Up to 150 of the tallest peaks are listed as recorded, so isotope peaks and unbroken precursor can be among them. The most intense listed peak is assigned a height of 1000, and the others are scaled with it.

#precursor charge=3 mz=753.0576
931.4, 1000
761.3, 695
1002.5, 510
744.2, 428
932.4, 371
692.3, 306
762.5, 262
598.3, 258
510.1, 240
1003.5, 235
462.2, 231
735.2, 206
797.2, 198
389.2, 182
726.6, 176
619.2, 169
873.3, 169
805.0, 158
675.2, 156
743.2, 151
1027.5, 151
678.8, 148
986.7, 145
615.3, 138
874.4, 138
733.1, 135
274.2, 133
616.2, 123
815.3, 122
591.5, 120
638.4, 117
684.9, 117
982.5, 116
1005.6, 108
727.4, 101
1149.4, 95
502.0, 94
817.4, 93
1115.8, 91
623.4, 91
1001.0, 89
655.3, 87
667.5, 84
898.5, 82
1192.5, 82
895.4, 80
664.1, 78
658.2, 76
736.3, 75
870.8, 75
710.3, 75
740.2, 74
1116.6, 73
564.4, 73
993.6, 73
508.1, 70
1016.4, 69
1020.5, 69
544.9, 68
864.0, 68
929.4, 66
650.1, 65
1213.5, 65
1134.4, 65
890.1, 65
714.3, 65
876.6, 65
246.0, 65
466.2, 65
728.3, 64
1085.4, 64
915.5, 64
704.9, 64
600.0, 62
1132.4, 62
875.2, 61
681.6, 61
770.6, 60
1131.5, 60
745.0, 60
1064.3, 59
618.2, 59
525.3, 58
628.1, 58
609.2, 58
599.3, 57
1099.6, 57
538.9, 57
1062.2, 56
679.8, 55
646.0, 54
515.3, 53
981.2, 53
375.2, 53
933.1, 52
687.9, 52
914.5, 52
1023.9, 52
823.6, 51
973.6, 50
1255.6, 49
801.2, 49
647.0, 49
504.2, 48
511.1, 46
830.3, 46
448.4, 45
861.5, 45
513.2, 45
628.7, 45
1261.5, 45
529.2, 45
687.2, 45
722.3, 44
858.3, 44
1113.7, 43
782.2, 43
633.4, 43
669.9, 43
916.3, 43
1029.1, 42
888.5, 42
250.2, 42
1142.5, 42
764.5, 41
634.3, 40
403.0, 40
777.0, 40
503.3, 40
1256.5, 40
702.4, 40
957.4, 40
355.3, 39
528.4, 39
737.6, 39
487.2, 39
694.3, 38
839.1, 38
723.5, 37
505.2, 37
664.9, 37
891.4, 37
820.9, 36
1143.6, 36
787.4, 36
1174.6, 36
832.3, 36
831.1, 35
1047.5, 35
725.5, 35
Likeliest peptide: IK[Label:13C(6)]DFLQGSSC[Carbamidomethyl]IAGIYNETTK[Label:13C(6)]
Reliability: 99%
Formula: C86[13C]12H157N25O33S
Theoretical neutral mass: 2256.1499 Da
Error: +0.5 ppm
Intensity explained: 34%
Cleavages seen: 11 of 19
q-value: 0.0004
Protein: Desmoplakin (Dsp, E9Q557)
Position in protein: 2262-2281
Observed mass: 2256.151 Da
Residues whose order the peaks leave open: I1-K2, D3-L5, Q6-S8, N16-E17, T18-K20
Peak identities: y3 (355.3), y9++ (502.0), y5 (598.3), y5 isotope (599.3), b11-H2O++ (619.2), b5 (623.4), y11++ (638.4), b12-NH3++ or b12-H2O++ (655.3), b13++ (692.3), y6-H2O (743.2), y6 (761.3), y6 isotope (762.5), b8 (895.4), y8 (931.4), y8 isotope (932.4), b9 (982.5), y9 (1002.5), y9 isotope (1003.5), y18++ (1005.6), b10 (1142.5), b10 isotope (1143.6), b11 (1255.6), b11 isotope (1256.5)

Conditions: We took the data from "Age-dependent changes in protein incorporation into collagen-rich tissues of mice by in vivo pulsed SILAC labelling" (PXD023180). The sample under study is from Mus musculus. For digestion, trypsin was used. Peptide fragmentation: CID. Fragment masses are of low resolution, good to about 0.5 m/z.